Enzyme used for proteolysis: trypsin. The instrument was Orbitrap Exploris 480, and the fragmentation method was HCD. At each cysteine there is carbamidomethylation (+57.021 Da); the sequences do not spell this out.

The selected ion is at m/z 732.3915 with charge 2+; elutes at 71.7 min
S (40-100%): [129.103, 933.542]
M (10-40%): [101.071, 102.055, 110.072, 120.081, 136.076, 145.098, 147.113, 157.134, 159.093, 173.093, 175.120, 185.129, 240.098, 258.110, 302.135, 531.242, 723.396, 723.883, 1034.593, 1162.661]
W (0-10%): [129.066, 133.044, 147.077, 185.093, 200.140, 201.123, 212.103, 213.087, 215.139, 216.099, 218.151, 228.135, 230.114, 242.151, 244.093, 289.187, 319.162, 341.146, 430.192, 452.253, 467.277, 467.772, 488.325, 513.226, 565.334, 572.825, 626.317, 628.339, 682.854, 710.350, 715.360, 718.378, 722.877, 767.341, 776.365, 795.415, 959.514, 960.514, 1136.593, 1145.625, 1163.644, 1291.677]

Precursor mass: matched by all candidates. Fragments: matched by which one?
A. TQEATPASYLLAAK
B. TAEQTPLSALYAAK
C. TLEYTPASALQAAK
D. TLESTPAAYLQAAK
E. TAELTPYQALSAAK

Candidate B: TAEQTPLSALYAAK. Matched b and y ions by option: 9 for A, 15 for B, 4 for C, 4 for D and 7 for E.

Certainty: 0.99
What each peak is: 101.071 (Imm-Q), 102.055 (Imm-E), 129.103 (y1-H2O), 136.076 (Imm-Y), 145.098 (a2), 147.113 (y1), 157.134 (int(AL-CO)), 173.093 (b2), 185.129 (int(AL)), 200.140 (y2-H2O), 201.123 (y2-NH3), 212.103 (int(QT-H2O)), 218.151 (y2), 230.114 (int(QT)), 240.098 (int(EQ-H2O)), 258.110 (int(EQ)), 289.187 (y3), 302.135 (b3), 430.192 (b4), 452.253 (y4), 467.277 (y9 2+), 513.226 (b5-H2O), 531.242 (b5), 565.334 (y5), 572.825 (y11-H2O 2+), 723.396 (y7), 723.883 (p-NH3 2+), 933.542 (y9), 1034.593 (y10), 1145.625 (y11-NH3), 1162.661 (y11), 1291.677 (y12)